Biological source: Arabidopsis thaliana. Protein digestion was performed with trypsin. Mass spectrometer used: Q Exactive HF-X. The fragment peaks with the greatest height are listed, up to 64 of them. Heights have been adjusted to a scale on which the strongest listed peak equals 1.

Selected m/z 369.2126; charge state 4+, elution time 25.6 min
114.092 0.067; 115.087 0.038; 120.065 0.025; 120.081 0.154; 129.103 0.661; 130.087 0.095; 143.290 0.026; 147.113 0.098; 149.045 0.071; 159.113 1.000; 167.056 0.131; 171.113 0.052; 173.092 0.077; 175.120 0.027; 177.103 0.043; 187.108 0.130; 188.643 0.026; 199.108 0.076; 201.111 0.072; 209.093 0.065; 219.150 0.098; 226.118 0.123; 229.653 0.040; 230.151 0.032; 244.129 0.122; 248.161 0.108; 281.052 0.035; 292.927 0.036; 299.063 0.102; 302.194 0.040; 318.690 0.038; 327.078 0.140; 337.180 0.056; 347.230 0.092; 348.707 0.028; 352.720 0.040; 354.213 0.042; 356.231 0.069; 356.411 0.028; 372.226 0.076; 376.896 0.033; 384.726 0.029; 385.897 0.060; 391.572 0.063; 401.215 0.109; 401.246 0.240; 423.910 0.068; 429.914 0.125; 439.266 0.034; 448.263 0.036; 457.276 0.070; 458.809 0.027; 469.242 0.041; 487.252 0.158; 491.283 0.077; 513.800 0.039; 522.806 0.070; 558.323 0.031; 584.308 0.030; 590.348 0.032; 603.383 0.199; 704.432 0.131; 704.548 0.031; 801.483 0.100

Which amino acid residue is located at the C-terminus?
K, that is, lysine.

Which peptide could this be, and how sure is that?
SVDKKDPTGAKVTK (confident, 99%)

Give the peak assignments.
147.11 is y1+; 248.16 is y2+; 347.23 is y3+; 159.11 is y4+++; 603.38 is y6+; 302.19 is y6++; 704.43 is y7+; 352.72 is y7++; 801.48 is y8+; 401.25 is y8++; 522.81 is y10++; 391.57 is y11+++; 429.91 is y12+++; 187.11 is b2+; 558.32 is b5+; 337.18 is b6++; 129.10 is y1-H2O+; 130.09 is y1-NH3+; 230.15 is y2-H2O+; 229.65 is y4-NH3++; 513.80 is y10-H2O++; 171.11 is PT-CO internal; 199.11 is PT internal; 244.13 is DK internal; 356.23 is GAKV internal; 372.23 is DKK internal; 487.25 is DKKD internal

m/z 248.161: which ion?
The m/z 248.161 peak is y2+, meaning the last 2 residues (TK), charge 1+.